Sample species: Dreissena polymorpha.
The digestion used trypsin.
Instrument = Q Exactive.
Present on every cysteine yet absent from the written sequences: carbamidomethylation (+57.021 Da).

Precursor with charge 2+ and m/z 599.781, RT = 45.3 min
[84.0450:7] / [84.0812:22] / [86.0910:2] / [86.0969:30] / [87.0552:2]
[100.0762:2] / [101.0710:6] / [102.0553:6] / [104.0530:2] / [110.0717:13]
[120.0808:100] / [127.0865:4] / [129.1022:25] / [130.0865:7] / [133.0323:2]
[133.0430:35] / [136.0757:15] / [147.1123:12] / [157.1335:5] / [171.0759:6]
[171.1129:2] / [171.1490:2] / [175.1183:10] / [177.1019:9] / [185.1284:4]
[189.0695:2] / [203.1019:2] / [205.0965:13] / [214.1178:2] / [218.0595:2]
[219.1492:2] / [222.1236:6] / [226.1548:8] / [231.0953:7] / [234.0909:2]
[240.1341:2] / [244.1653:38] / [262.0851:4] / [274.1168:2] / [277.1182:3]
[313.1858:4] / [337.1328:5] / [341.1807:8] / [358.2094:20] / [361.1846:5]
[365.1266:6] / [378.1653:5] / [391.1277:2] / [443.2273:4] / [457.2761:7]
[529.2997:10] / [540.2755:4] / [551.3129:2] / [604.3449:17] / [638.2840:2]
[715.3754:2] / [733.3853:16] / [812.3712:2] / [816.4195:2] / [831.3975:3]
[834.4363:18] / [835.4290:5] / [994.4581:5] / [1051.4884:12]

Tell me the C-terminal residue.
K = lysine.

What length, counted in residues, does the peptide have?
10 residues long.

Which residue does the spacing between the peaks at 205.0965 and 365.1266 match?
Subtraction gives 160.0301, which matches the residue mass of cysteine (C) with carbamidomethylation (160.0306).

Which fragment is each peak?
imm. F 120.08, y2 244.17, imm. C(cam) 133.04, y1-H2O 129.10, imm. K-NH3 84.08, y3 358.21, y7 834.44, y5 604.34, y6 733.39, b2 205.10, y1 147.11, y9 1051.49, a2 177.10, y2-H2O 226.15, y3-NH3 341.18, imm. E-H2O 84.05, y4 457.28, y1-NH3 130.09, internal TE 231.10, b3 365.13, imm. E 102.06, internal FVN 361.18, internal TEF 378.17, a3 337.13, y8 994.46, internal CT 262.09, internal EF 277.12, internal CTE 391.13, imm. N 87.06, internal GC 218.06, internal CT-CO 234.09, internal TE-CO 203.10, y6-H2O 715.38, internal VN 214.12, y7-H2O 816.42

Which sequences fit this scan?
1. FGCTEFVNPK: 0.99